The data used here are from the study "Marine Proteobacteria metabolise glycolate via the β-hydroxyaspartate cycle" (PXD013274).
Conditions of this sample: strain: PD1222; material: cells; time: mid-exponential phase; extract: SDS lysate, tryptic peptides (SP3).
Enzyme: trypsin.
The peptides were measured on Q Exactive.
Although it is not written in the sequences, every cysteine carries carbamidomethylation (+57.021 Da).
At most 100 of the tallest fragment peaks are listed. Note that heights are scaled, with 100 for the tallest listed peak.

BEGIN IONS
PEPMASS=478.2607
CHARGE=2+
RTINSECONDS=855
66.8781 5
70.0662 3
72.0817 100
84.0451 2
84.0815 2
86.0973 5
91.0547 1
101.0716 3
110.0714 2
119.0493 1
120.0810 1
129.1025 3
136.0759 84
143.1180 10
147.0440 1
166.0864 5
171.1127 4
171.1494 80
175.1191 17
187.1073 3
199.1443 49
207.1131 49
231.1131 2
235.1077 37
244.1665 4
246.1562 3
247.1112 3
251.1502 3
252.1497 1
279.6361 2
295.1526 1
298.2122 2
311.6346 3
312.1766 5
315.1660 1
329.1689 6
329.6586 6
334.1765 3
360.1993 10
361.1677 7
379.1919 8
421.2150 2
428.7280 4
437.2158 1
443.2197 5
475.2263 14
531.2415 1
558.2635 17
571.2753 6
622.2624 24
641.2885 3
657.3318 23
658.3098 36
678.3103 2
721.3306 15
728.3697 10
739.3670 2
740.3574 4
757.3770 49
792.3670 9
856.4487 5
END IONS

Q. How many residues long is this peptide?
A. The peptide is 8 residues long.

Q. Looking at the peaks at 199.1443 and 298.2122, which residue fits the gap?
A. A residue mass of 99.0684, that of valine (V), matches the observed gap of 99.0679.

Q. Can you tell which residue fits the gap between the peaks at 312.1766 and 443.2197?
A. Peak-to-peak difference 131.0431; matches methionine (M), residue mass 131.0405.

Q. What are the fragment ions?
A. 72.0817 is imm V, 84.0451 is imm Q-NH3, 101.0716 is imm Q, 110.0714 is imm H, 171.1494 is a2+, 175.1191 is y1+, 187.1073 is internal-VS, 199.1443 is b2+, 295.1526 is y2-NH3+, 298.2122 is b3+, 312.1766 is y2+, 315.1660 is internal-VSQ, 329.6586 is y5++, 379.1919 is y6++, 428.7280 is y7++, 443.2197 is y3+, 571.2753 is y4+, 641.2885 is y5-NH3+, 658.3098 is y5+, 739.3670 is y6-H2O+, 740.3574 is y6-NH3+, 757.3770 is y6+, 856.4487 is y7+

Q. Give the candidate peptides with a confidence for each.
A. VVVSQMHR [99%]
Probable second peptide in the scan: YAVM[Oxidation]DNAR/2 at m/z 478.22, with 235.1077 is b2+, 246.1562 is y2+, 334.1765 is b3+, 360.1993 is y3+, 475.2263 is y4+, 622.2624 is y5+, 721.3306 is y6+, 792.3670 is y7+